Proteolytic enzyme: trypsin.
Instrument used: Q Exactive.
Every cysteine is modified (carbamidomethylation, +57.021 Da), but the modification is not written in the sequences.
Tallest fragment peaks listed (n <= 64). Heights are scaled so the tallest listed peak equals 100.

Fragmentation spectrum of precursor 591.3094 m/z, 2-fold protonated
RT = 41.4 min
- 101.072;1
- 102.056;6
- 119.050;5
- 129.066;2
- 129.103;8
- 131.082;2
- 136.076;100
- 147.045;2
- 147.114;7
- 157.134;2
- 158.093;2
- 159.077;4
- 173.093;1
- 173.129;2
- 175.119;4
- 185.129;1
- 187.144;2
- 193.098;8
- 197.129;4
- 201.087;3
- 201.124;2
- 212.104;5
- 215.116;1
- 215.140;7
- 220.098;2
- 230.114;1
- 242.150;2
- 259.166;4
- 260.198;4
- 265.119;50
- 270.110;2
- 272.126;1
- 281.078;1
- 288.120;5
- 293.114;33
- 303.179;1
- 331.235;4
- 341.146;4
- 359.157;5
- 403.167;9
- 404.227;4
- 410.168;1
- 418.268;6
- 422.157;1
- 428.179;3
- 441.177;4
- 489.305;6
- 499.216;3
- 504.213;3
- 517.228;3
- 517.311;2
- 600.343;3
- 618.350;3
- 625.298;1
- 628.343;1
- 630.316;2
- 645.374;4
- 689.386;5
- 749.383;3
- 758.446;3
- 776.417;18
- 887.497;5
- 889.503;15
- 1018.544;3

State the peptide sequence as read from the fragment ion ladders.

With a charge of 2+, the precursor at m/z 591.3094 amounts to 1180.604 Da as a neutral molecule.

The y ions, taken from the C-terminus, build up from water plus a proton (19.018):
y1 147.114: +128.096 = K
y2 260.198: +113.084 = L/I
y3 331.235: +71.037 = A
y4 418.268: +87.033 = S
y5 489.305: +71.037 = A
y6 618.350: +129.045 = E
y7 689.386: +71.036 = A
y8 776.417: +87.031 = S
y9 889.503: +113.086 = L/I
y10 1018.544: +129.041 = E
Spacing between the final y ion and MH+: 163.07 = Y

The peptide that matches is YEISAEASALK, with a calculated mass of 1180.598 Da. These steps cannot tell L from I.

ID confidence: confident
Annotated peaks: 102.056 imm(E), 129.103 y1-H2O, 131.082 internal SA-CO, 136.076 imm(Y), 147.114 y1, 157.134 internal AL-CO, 159.077 internal SA, 173.093 internal AE-CO, 173.129 internal IS-CO, 185.129 internal AL, 201.087 internal AE, 201.124 internal IS, 212.104 internal ASA-H2O, 230.114 internal ASA, 260.198 y2, 265.119 a2, 270.110 internal SAE-H2O, 272.126 internal AEA, 288.120 internal SAE, 293.114 b2, 331.235 y3, 359.157 internal SAEA, 418.268 y4, 489.305 y5, 600.343 y6-H2O, 618.350 y6, 689.386 y7, 776.417 y8, 889.503 y9, 1018.544 y10